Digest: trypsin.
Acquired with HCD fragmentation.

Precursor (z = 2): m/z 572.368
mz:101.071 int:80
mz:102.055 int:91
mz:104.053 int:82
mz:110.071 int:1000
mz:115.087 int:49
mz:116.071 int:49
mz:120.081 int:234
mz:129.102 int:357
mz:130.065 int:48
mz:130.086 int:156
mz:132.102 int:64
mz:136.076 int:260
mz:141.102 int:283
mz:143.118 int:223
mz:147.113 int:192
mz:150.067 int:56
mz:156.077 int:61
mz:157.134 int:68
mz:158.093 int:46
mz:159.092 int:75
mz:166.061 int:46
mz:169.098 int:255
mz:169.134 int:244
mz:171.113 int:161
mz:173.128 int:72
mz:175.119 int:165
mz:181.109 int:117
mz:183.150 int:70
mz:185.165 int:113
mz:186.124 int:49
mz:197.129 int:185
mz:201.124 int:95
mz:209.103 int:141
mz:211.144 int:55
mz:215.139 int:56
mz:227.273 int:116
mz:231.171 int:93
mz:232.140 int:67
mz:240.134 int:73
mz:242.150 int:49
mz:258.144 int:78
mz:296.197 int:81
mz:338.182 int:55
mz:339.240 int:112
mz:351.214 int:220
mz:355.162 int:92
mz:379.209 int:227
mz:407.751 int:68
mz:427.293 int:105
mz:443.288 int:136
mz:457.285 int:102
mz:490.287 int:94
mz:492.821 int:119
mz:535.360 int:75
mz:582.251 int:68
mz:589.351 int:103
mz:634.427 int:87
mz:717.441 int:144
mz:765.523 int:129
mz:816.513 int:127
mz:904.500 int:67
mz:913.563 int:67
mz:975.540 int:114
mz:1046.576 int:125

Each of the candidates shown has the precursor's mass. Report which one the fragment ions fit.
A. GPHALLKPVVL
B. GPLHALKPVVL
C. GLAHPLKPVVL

Pick C, GLAHPLKPVVL. The matched b and y ions number 8 for A, 8 for B and 12 for C.

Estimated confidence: 99%
Ions assigned: 110.07: H immonium, 132.10: y1, 143.12: a2, 171.11: b2, 231.17: y2, 242.15: b3, 296.20: int(PVV), 339.24: int(PLK), 351.21: a4, 379.21: b4, 407.75: b8(2+), 427.29: y4, 457.29: b9(2+), 535.36: int(PLKPV), 589.35: b6, 634.43: int(PLKPVV), 717.44: b7, 765.52: y7, 913.56: b9